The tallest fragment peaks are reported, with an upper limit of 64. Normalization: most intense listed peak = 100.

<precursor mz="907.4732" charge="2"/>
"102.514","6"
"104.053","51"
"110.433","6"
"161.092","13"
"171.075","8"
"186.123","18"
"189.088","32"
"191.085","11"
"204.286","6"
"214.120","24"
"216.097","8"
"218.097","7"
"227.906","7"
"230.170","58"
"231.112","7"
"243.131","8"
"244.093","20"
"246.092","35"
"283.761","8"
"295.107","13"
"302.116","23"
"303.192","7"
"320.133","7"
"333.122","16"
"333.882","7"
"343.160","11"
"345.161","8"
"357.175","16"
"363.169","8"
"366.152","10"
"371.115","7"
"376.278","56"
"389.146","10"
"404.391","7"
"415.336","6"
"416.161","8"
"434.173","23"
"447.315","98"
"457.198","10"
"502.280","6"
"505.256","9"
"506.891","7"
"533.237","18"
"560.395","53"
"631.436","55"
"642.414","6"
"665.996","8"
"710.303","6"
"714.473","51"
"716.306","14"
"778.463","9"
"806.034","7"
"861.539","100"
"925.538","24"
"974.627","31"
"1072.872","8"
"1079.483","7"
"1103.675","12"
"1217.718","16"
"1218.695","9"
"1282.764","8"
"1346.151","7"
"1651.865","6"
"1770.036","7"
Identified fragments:
104.053: imm. M
161.092: a2
171.075: b2-H2O
186.123: internal NV-CO
189.088: b2
214.120: internal NV
216.097: internal NE-CO
218.097: internal MN-CO
230.170: cleaved tag
244.093: internal NE
246.092: internal MN
302.116: b3-H2O
320.133: b3
333.122: internal SMN
343.160: internal VNE
345.161: internal MNV
357.175: internal NEI
366.152: internal FM[Oxidation]A
376.278: y1
416.161: b4-H2O
434.173: b4
447.315: y2
533.237: b5
560.395: y3
631.436: y4
714.473: y5-CH4SO
778.463: y5
861.539: y6-CH4SO
925.538: y6
974.627: y7-CH4SO
1103.675: y8-CH4SO
1217.718: y9-CH4SO
Match: TSMNVNEIFM[Oxidation]AIAK[TMT6plex] (confidence 99%)
Precursor error: +0.1 ppm
Intensity explained: 79%
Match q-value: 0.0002
Species: Mus musculus
Stretches of unproven order: T1-S2, N6-I8

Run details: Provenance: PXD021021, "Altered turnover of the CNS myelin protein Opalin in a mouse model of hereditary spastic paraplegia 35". The sample is from Mus musculus. Conditions of this sample: material: brain myelin; mixed conditions: wild type and FA2H knockout at 6, 13 and 17 months. The digestion used trypsin. Data acquired on LTQ Orbitrap Velos. Fragments with a clear isotope pattern were recalculated as singly charged ions.